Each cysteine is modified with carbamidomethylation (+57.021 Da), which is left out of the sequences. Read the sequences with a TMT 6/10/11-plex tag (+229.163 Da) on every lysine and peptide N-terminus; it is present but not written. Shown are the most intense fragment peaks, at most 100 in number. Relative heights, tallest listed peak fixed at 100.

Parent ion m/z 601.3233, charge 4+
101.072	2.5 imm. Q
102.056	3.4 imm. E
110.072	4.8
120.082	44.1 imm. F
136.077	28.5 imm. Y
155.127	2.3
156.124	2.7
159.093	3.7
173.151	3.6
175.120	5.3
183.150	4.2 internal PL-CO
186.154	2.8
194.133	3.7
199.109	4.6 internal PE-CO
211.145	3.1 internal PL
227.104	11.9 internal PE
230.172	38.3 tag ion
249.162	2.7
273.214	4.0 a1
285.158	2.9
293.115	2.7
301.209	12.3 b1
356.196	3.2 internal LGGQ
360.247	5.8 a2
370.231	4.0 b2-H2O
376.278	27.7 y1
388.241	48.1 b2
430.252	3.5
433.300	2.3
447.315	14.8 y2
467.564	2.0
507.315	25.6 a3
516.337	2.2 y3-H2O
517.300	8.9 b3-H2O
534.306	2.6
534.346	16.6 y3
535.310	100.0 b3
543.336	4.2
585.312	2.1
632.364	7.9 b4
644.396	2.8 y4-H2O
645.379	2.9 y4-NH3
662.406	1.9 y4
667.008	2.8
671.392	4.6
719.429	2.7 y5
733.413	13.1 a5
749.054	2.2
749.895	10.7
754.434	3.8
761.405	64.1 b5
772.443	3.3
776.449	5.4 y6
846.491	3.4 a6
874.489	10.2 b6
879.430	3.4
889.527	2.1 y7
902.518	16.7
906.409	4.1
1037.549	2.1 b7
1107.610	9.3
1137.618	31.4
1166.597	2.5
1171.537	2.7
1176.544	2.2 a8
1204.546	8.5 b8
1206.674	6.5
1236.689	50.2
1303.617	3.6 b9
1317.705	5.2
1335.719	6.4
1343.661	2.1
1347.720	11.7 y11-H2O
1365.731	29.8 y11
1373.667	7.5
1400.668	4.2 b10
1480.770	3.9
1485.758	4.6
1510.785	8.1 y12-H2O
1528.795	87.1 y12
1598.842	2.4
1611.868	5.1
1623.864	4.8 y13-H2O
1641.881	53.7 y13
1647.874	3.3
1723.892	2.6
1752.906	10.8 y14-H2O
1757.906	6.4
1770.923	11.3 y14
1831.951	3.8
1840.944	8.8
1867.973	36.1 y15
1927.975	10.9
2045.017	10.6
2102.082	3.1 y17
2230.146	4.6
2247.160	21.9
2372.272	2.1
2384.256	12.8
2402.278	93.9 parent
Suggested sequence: ASFPEIYEVPLLGGQSAK with a calcium ion in place of two protons (+37.947 Da); the site is not settled [fairly high]
Source protein: Cytochrome c (H16_A1120, Q0KCL0)
Protein's organism: Cupriavidus necator

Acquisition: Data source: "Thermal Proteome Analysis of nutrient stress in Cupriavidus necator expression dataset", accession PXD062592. Sampled organism(s): Cupriavidus necator H16. Sample conditions: strain: H16; material: cells. Enzyme used for proteolysis: trypsin. Spectra from Q Exactive. Multiply charged fragments may be listed at their singly charged m/z, since the data were charge-deconvoluted.